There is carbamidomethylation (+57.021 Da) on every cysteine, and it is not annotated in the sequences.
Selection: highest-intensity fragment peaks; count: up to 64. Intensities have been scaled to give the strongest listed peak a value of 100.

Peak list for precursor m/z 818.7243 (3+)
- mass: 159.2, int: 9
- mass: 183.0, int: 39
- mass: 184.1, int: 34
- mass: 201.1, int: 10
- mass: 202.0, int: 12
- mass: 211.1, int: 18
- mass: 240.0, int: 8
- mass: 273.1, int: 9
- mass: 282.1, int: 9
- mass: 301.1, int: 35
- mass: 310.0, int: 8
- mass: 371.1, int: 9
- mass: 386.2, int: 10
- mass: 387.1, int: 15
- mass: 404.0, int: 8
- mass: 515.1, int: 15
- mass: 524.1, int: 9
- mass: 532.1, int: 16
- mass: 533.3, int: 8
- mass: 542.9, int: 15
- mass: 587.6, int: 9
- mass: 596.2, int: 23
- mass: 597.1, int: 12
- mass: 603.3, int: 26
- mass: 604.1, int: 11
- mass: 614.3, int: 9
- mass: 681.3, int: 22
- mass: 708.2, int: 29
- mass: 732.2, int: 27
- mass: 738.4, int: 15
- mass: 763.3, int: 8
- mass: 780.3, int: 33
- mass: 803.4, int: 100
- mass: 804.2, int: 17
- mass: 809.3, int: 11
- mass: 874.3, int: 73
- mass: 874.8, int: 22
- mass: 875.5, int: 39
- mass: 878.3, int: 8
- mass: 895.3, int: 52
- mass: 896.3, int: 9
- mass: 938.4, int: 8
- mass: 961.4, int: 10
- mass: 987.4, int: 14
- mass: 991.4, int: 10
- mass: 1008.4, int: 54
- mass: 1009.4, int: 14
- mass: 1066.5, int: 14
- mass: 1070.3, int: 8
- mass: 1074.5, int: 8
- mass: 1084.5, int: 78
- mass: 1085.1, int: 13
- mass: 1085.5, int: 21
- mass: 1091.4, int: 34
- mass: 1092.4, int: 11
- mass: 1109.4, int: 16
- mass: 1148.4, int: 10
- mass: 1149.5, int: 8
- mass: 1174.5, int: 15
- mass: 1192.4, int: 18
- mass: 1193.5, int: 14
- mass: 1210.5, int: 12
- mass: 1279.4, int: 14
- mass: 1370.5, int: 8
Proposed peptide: (+43.01)-SAVAGDHVDLTTCPLAAEAQQEK (prob. 70%)
Neutral mass: 2453.151 Da
Ions assigned: 803.4 (y(7)) | 1084.5 (y(10)) | 874.3 (y(8)) | 1008.4 (b(10)) | 895.3 (b(9)) | 301.1 (b(3)) | 1091.4 (b(11)-H2O) | 780.3 (b(8)) | 732.2 (y(6)) | 603.3 (y(5)) | 681.3 (b(7)) | 804.2 (y(7) iso1) | 532.1 (y(4)) | 1109.4 (b(11)) | 542.9 (y(10)(2+)) | 987.4 (y(9)) | 1066.5 (y(10)-H2O) | 1009.4 (b(10) iso1) | 1210.5 (b(12)) | 202.0 (b(2)) | 604.1 (y(5) iso1) | 1092.4 (b(11)-H2O iso1) | 386.2 (y(3)-H2O) | 273.1 (a(3)) | 896.3 (b(9) iso1) | 1370.5 (b(13)) | 763.3 (b(8)-NH3) | 404.0 (y(3))

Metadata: Cleaved with trypsin. Acquired with HCD fragmentation. Fragments were measured at unit resolution, so match them within 0.5 m/z.